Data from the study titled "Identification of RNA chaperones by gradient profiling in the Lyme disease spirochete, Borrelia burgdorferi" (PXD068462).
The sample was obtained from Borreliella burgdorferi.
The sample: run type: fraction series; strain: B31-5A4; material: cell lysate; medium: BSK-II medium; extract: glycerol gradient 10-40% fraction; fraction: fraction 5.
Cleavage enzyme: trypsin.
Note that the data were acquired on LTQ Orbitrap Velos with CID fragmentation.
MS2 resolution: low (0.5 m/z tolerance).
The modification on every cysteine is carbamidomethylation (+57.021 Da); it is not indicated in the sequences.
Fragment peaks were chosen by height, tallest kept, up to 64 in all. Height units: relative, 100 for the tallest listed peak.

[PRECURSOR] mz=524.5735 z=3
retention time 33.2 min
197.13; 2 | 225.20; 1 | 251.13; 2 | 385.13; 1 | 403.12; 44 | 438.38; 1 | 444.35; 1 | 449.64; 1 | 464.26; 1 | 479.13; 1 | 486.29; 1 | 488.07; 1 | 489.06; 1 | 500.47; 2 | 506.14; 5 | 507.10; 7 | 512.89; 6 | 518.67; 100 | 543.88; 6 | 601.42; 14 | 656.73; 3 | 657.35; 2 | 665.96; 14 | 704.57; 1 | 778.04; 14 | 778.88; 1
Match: QIEDSTSEYDKEK (fairly high)
Mods: none | Precursor mass error: -0.8 ppm | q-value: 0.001 | Protein match: Chaperonin GroEL (groEL, P0C923) | Residues: 350-362 | Taxon: Borreliella burgdorferi | Order not fixed by the main ion series: Q1-I2, S5-K13
Fragment assignments: {"y9²⁺": 543.88, "y10²⁺": 601.42, "y11²⁺": 665.96, "y11-H2O²⁺": 656.73, "prec-H2O³⁺": 518.67}